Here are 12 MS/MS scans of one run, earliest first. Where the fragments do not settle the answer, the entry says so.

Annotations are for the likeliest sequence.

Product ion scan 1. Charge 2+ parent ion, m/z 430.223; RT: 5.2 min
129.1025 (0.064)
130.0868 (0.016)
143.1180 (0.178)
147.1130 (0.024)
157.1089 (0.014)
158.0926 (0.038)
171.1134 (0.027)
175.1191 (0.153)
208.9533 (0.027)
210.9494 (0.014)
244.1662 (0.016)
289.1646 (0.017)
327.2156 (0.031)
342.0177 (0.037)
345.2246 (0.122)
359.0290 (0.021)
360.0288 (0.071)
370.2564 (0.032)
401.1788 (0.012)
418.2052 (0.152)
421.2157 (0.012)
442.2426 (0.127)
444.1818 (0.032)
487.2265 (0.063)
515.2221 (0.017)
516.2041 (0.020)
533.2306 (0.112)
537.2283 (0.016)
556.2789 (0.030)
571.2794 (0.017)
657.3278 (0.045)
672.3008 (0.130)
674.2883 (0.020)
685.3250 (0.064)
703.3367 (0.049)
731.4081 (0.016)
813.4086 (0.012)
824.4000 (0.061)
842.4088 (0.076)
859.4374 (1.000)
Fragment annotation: 175.1191 = y1; 418.2052 = y3; 533.2306 = y4; 171.1134 = b2; 327.2156 = b3; 442.2426 = b4; 556.2789 = b5; 685.3250 = b6; 157.1089 = y1-H2O; 158.0926 = y1-NH3; 401.1788 = y3-NH3; 515.2221 = y4-H2O; 516.2041 = y4-NH3; 672.3008 = y5-NH3; 143.1180 = a2; 657.3278 = a6; 421.2157 = parent-H2O++; 859.4374 = parent
Putative peptide: GIRDNER - 75%
Precursor neutral mass: 858.431 Da

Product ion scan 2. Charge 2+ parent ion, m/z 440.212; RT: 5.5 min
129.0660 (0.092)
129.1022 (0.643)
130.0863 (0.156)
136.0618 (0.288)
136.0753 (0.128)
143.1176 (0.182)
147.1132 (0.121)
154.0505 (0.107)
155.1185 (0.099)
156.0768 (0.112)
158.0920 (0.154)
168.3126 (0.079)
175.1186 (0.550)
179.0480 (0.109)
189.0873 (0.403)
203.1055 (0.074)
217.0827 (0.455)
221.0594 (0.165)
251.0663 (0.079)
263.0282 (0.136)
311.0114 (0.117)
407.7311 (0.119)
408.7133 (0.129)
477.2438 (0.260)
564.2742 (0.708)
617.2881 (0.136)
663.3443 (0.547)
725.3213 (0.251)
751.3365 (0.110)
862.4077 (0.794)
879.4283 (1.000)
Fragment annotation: 175.1186 = y1; 477.2438 = y5; 564.2742 = y6; 663.3443 = y7; 217.0827 = b2; 158.0920 = y1-NH3; 189.0873 = a2
Putative peptide: SEVSSGSAR - 85%
Molecular formula: C33H58N12O16; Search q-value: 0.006; Precursor neutral mass: 878.409 Da

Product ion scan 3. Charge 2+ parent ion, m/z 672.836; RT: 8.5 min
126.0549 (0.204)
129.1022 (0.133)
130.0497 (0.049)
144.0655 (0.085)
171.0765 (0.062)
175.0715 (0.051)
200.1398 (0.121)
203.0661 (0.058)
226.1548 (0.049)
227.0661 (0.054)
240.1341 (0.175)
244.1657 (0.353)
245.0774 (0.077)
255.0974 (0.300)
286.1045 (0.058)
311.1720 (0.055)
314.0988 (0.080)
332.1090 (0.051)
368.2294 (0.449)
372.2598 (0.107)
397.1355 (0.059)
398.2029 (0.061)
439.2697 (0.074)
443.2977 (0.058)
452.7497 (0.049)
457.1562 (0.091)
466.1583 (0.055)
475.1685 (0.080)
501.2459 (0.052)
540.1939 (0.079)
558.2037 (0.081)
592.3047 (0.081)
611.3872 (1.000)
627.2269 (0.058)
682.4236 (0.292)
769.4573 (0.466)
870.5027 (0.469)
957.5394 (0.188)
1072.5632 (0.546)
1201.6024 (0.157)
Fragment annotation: 244.1657 = y2; 372.2598 = y3; 129.1022 = y1-H2O; 226.1548 = y2-H2O; 611.3872 = y5-H2O
Putative peptide: EVDDEQKEKPK - 40%
Precursor neutral mass: 1343.657 Da

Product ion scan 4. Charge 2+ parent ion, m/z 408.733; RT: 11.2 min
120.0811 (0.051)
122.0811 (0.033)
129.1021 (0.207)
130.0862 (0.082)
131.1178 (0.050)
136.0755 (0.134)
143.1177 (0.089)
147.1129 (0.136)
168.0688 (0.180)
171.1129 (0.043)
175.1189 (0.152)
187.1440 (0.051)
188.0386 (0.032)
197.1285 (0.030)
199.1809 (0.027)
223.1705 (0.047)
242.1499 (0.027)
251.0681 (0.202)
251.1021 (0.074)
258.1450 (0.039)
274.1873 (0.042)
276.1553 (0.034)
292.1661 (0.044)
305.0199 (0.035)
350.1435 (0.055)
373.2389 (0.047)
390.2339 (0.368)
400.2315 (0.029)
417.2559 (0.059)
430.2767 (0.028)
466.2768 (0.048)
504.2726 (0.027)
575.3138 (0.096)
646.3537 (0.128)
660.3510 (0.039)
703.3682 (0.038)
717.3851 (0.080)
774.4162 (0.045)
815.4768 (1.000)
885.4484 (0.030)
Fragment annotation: 175.1189 = y1; 430.2767 = y4; 646.3537 = y6; 717.3851 = y7; 171.1129 = b2; 258.1450 = b3; 143.1177 = a2
Putative peptide: VASEALAR - 80%
Precursor neutral mass: 815.451 Da

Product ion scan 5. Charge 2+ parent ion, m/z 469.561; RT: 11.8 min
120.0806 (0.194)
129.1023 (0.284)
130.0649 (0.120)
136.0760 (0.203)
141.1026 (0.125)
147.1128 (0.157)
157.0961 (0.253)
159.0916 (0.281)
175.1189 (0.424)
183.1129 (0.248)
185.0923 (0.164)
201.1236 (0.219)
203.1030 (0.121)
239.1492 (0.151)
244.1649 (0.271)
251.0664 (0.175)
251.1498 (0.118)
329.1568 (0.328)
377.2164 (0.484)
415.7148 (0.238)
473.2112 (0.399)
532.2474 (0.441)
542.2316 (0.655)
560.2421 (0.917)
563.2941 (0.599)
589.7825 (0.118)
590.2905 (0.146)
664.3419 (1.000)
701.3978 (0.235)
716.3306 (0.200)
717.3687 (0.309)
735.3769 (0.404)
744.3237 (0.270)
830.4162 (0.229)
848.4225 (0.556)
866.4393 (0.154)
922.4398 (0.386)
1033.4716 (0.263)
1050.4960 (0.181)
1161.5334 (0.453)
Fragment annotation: none
Putative peptide: unidentified
Precursor neutral mass: 937.107 Da

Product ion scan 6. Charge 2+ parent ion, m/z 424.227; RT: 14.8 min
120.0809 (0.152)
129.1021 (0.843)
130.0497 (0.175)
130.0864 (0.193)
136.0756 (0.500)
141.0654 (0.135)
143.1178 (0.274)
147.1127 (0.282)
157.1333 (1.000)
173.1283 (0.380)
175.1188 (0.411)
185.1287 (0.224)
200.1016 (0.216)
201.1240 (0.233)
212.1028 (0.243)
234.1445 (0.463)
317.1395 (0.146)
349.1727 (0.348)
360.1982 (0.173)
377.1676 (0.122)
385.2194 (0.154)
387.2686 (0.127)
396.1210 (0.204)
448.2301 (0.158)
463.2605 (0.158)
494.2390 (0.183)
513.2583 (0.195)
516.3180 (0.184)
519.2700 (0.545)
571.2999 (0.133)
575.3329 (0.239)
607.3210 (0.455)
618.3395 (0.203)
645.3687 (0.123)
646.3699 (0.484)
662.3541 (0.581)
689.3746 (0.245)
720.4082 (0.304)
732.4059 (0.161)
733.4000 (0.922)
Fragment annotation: 175.1188 = y1; 448.2301 = y3; 519.2700 = y4; 618.3395 = y5; 689.3746 = y6; 317.1395 = y2-H2O; 141.0654 = b2-H2O; 212.1028 = b3-H2O
Putative peptide: GTAVAIC[+57.0215]R - 95%
Molecular formula: C34H62N12O11S; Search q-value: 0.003; Precursor neutral mass: 846.439 Da

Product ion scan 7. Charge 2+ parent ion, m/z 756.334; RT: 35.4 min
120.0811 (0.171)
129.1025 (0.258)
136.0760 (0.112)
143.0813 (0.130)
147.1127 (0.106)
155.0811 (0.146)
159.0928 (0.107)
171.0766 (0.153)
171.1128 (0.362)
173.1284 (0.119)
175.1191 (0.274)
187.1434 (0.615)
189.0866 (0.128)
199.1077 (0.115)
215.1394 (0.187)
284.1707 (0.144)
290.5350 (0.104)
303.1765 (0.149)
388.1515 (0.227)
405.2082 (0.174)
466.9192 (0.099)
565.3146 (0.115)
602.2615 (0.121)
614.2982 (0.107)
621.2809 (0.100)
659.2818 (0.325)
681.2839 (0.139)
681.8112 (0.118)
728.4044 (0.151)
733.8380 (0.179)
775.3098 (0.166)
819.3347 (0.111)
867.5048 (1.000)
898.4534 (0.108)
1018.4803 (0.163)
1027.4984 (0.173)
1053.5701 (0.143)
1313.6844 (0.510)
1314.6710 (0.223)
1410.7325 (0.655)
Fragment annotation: none
Putative peptide: no reliable match
Precursor neutral mass: 1510.653 Da

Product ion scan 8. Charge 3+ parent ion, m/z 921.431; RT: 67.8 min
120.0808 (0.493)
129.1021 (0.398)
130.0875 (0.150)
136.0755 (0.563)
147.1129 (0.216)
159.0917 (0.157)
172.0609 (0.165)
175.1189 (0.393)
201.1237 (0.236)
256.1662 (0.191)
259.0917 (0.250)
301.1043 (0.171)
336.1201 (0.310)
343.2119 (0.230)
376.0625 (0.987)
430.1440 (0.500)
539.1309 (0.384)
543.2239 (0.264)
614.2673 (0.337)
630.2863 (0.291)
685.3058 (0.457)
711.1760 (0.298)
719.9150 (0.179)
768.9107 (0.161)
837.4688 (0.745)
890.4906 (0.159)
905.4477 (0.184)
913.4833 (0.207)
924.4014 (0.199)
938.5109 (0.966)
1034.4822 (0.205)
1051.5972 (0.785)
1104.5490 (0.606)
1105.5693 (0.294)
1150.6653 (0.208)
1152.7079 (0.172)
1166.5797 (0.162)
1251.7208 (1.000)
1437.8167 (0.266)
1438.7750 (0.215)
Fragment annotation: none
Putative peptide: none found
Precursor neutral mass: 2761.271 Da

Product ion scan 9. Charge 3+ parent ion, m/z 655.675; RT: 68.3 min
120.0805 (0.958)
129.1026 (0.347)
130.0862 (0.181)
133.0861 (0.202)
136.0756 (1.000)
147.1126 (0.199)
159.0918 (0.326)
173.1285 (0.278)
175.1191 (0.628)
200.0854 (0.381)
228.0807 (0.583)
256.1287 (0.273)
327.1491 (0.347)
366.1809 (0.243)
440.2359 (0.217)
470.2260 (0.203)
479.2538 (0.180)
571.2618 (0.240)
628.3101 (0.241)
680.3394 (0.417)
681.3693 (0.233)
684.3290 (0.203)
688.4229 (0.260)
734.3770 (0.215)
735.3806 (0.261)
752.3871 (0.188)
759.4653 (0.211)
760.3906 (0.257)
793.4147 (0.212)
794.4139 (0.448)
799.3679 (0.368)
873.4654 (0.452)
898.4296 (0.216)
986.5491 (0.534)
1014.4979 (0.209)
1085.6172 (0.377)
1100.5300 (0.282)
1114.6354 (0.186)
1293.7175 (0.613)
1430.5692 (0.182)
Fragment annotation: 175.1191 = y1; 680.3394 = y5; 793.4147 = y6; 1100.5300 = y9; 366.1809 = b3; 479.2538 = b4; 752.3871 = b7; 470.2260 = y7-NH3++; 735.3806 = y13-NH3++; 734.3770 = b7-H2O; 136.0756 = immonium Y
Putative peptide: DHLLSVSLSGYINYLDR - 90%
Molecular formula: C88H137N23O28; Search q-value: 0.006; Precursor neutral mass: 1964.003 Da

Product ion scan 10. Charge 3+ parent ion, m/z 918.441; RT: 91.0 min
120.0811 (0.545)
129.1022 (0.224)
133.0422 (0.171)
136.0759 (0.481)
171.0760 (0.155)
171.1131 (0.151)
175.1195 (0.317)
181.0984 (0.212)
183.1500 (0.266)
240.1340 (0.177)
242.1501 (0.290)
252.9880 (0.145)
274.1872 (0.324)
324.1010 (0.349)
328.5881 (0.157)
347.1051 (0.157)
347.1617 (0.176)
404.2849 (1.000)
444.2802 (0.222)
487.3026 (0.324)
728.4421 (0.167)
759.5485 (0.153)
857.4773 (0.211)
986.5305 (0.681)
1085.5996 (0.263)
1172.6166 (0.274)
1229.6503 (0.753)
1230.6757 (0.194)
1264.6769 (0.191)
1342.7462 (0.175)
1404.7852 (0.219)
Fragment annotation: none
Putative peptide: no reliable match
Precursor neutral mass: 2752.301 Da

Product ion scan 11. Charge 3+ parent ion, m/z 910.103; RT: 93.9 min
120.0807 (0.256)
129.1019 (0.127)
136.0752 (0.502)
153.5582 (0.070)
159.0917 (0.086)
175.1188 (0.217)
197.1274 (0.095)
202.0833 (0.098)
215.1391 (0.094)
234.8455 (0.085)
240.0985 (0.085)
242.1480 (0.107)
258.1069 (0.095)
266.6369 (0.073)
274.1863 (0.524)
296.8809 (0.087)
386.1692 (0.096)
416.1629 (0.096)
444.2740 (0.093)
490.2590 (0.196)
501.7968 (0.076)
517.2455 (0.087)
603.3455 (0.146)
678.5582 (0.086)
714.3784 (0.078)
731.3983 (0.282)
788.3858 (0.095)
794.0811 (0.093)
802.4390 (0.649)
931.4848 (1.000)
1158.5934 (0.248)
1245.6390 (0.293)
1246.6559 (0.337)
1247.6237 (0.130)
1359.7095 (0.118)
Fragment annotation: none
Putative peptide: not identified
Precursor neutral mass: 2727.287 Da

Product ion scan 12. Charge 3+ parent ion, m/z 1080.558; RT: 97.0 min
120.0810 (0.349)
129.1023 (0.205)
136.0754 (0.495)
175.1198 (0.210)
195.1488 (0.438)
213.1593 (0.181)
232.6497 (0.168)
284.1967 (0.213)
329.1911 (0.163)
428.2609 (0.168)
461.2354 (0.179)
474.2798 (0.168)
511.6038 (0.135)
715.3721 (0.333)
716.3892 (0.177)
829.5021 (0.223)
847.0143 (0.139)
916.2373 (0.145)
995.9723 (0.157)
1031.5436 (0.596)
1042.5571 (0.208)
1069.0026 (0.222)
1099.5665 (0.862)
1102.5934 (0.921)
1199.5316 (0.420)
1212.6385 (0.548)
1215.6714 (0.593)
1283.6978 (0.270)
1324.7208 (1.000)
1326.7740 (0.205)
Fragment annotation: 175.1198 = y1; 329.1911 = y3; 428.2609 = y4; 715.3721 = y7; 1042.5571 = y10; 1099.5665 = y11; 1212.6385 = y12; 1283.6978 = y13; 1199.5316 = b9; 461.2354 = int. IPSY; 120.0810 = immonium F; 136.0754 = immonium Y
Putative peptide: FFFQMC[+57.0215]QPIPSYLIALAIGDLVSAEVGPR - 90%
Molecular formula: C151H231N35O40S2; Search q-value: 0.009; Precursor neutral mass: 3238.652 Da

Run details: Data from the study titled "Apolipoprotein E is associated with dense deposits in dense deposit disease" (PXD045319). Taxonomy: Homo sapiens. Sample conditions: material: laser-microdissected glomeruli (FFPE kidney biopsy). The proteins underwent trypsin digestion.